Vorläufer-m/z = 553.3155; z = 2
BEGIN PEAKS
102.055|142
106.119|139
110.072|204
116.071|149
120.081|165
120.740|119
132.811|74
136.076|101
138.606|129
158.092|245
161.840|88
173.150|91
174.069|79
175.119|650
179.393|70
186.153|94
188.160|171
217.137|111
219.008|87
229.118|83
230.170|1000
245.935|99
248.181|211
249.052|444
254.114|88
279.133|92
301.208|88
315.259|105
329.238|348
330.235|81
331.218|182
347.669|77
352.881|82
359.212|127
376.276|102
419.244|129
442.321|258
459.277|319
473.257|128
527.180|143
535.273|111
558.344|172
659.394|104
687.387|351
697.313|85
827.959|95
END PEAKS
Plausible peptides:
- (tmt)-TQVELMR (confidence 0.90)
Chemical formula: C44[13C]4H85N12[15N]O14S | Precursor mass error: +0.0 ppm | Intensity explained: 41% | Source protein: Protein regulator of cytokinesis 1 (PRC1, O43663) | Position in protein: 105-111 | Precursor neutral mass: 1104.616 Da
Peaks accounted for:
mz,ion
175.119,y1
419.244,y3
331.218,b1
459.277,b2
558.344,b3
687.387,b4
158.092,y1-17
659.394,a4
102.055,imm(E)
230.170,tag ion

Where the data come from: The specimen is from Homo sapiens. The sample: strain: HEK293; material: cell lysate; treatment: anti-myc co-immunoprecipitation (PMP22 bait); extract: anti-myc immunoprecipitate; method: TMT 6-plex, MudPIT LC-MS/MS. Enzyme used for proteolysis: trypsin. Note that fragmentation was by HCD.